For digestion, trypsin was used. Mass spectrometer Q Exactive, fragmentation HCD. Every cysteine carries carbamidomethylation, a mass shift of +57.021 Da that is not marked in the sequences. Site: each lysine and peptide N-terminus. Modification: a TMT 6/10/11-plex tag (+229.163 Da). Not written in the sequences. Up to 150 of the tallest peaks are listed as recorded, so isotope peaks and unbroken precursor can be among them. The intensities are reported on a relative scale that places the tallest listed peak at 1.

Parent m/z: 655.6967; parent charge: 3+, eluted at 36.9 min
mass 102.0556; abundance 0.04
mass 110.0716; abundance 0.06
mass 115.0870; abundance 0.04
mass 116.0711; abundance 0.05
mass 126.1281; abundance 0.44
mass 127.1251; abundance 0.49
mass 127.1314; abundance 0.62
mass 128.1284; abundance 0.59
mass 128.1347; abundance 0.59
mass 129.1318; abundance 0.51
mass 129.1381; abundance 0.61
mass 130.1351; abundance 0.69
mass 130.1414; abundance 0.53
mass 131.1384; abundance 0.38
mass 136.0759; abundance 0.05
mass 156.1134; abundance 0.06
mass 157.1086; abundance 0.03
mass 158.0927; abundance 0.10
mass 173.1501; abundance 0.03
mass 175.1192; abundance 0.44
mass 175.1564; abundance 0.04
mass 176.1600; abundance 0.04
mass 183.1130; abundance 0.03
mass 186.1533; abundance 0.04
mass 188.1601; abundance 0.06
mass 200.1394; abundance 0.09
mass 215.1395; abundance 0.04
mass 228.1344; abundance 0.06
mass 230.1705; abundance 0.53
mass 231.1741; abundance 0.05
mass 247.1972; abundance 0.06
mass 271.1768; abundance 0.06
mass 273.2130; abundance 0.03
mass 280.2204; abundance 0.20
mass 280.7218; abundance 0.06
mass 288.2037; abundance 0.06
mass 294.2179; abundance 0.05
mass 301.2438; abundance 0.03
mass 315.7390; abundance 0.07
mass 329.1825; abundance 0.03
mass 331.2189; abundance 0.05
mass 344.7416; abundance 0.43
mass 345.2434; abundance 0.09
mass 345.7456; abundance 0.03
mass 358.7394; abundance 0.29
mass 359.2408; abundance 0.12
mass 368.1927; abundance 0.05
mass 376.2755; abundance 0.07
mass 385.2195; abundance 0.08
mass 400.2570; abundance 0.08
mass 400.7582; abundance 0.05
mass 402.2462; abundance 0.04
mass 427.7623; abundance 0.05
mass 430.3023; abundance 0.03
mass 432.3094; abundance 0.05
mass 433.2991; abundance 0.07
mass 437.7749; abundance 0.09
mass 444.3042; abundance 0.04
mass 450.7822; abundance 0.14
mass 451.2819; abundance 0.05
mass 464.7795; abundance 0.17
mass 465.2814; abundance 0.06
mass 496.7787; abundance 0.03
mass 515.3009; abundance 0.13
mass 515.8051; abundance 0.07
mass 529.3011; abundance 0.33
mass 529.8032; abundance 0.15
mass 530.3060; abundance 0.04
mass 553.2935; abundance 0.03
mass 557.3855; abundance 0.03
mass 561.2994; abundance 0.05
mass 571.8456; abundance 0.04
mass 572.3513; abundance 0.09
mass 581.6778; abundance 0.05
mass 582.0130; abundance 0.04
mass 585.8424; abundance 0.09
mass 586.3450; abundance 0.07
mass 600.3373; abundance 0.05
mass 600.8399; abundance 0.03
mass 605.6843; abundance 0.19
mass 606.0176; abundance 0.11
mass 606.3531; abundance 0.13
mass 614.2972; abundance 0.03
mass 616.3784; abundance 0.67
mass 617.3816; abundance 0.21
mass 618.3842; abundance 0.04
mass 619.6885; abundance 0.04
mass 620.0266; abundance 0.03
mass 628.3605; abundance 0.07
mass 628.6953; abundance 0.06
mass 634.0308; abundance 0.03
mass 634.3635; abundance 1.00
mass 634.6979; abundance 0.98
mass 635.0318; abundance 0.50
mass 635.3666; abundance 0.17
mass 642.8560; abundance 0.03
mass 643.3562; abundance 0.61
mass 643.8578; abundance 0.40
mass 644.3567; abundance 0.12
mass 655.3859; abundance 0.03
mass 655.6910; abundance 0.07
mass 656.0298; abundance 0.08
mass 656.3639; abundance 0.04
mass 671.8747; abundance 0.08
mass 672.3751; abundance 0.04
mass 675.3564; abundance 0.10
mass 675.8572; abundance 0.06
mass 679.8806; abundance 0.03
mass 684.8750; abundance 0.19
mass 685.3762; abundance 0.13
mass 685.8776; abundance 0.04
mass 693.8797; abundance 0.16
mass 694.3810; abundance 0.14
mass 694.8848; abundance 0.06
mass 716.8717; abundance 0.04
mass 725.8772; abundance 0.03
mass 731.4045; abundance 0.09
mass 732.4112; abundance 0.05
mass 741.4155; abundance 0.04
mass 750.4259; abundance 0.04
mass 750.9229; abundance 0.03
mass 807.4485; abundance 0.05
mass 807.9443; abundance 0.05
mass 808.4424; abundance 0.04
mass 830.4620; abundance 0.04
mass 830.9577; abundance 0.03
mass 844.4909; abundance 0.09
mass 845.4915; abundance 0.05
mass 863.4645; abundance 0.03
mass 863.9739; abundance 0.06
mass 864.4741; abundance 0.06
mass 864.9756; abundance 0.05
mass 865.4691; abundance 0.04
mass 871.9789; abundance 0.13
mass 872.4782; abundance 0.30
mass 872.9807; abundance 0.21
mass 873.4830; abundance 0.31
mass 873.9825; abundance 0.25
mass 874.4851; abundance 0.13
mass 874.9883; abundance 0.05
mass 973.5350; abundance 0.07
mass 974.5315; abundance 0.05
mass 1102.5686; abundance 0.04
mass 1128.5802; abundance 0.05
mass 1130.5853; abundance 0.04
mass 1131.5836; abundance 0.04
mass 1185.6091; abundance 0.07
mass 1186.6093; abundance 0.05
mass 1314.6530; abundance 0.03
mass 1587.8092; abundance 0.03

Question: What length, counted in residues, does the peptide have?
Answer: Residues: 12.

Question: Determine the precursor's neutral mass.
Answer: By the relation M = (m/z − 1.00728) × 3, M is 1964.068 Da.

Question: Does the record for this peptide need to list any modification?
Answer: Yes, record oxidation on M3.

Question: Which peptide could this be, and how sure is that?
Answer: KEM(+15.99)EELDTLNIR
Assignment confidence: 99%

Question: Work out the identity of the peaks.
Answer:
m/z 175.1192: y1
m/z 288.2037: y2
m/z 402.2462: y3
m/z 616.3784: y5
m/z 731.4045: y6
m/z 844.4909: y7
m/z 973.5350: y8
m/z 1102.5686: y9
m/z 294.2179: b1^2
m/z 358.7394: b2^2
m/z 496.7787: b4^2
m/z 561.2994: b5^2
m/z 675.3564: b7^2
m/z 725.8772: b8^2
m/z 157.1086: y1-H2O
m/z 158.0927: y1-NH3
m/z 271.1768: y2-NH3
m/z 385.2195: y3-NH3
m/z 1185.6091: y10-CH4SO
m/z 1314.6530: y11-CH4SO
m/z 716.8717: b8-H2O^2
m/z 634.3635: prec-CH4SO^3
m/z 329.1825: internal TLN
m/z 102.0556: imm. E
m/z 230.1705: intact tag
m/z 126.1281: reporter
m/z 127.1251: reporter
m/z 127.1314: reporter
m/z 128.1284: reporter
m/z 128.1347: reporter
m/z 129.1318: reporter
m/z 129.1381: reporter
m/z 130.1351: reporter
m/z 130.1414: reporter
m/z 131.1384: reporter
m/z 231.1741: intact tag isotope
m/z 359.2408: b2^2 isotope
m/z 617.3816: y5 isotope
m/z 618.3842: y5 2nd isotope
m/z 634.6979: prec-CH4SO^3 isotope
m/z 635.0318: prec-CH4SO^3 2nd isotope
m/z 635.3666: prec-CH4SO^3 3rd isotope
m/z 675.8572: b7^2 isotope
m/z 732.4112: y6 isotope
m/z 845.4915: y7 isotope
m/z 974.5315: y8 isotope
m/z 1186.6093: y10-CH4SO isotope

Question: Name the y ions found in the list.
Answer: y1, y2, y3, y5, y6, y7, y8 and y9.

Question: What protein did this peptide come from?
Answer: DDB1- and CUL4-associated factor 6 (Dcaf6, Q9DC22), residues 710 to 721.

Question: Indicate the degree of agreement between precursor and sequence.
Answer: Calculated m/z 655.6958 implies an error of +1.4 ppm.